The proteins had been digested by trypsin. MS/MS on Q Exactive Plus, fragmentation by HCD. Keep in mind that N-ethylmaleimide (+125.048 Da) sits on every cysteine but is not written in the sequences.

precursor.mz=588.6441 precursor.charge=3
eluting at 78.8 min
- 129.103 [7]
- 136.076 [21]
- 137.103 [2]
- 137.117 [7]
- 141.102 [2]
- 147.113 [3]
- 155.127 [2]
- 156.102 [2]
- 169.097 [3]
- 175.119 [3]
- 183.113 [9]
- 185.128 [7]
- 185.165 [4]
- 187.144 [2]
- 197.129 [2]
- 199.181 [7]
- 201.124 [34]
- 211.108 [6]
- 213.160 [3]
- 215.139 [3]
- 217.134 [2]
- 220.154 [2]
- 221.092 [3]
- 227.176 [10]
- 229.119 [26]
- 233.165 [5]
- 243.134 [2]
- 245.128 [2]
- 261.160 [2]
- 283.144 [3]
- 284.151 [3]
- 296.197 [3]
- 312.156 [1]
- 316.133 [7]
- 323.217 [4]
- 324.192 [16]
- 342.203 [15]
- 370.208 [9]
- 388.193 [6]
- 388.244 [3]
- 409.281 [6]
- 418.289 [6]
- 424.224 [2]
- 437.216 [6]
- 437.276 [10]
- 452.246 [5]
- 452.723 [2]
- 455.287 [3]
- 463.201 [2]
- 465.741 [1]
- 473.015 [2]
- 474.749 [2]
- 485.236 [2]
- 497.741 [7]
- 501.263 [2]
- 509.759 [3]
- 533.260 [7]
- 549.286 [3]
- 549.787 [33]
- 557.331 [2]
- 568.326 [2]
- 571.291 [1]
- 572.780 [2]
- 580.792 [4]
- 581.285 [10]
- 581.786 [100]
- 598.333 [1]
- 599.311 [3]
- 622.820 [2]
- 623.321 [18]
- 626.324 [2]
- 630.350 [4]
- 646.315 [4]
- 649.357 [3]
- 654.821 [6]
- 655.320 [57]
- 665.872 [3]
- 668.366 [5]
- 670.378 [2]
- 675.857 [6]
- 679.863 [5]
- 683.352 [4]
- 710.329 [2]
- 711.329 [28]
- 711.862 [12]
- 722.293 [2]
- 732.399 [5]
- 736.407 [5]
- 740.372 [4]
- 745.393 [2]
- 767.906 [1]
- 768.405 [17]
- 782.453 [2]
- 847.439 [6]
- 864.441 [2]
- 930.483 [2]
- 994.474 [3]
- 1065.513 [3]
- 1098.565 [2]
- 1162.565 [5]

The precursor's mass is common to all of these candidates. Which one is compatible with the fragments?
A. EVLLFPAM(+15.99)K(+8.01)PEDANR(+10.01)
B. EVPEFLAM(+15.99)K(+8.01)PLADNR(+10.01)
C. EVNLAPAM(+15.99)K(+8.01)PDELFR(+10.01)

Option A.

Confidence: 0.99
Peak assignments: 141.10 int(PA-CO), 169.10 int(PA), 185.13 y1, 185.17 int(VL-CO), 199.18 int(LL-CO), 201.12 a2, 211.11 b2-H2O, 213.16 int(VL), 217.13 int(FP-CO), 227.18 int(LL), 229.12 b2, 233.17 int(LF-CO), 245.13 int(FP), 261.16 int(LF), 284.15 int(M(+15.99)K(+8.01)), 316.13 int(PAM(+15.99)), 324.19 b3-H2O, 342.20 b3, 370.21 y3, 424.22 y7^2, 437.28 b4-H2O, 455.29 b4, 463.20 int(FPAM(+15.99)), 465.74 y8-CH4SO^2, 485.24 y4, 497.74 y8^2, 501.26 y9-CH4SO^2, 533.26 y9^2, 549.79 y10-CH4SO^2, 572.78 y10-H2O^2, 581.79 y10^2, 623.32 y11-CH4SO^2, 646.32 y11-H2O^2, 655.32 y11^2, 679.86 y12-CH4SO^2, 711.33 y6, 711.86 y12^2, 736.41 y13-CH4SO^2, 768.41 y13^2, 847.44 y7, 930.48 y8-CH4SO, 994.47 y8, 1065.51 y9, 1098.57 y10-CH4SO, 1162.57 y10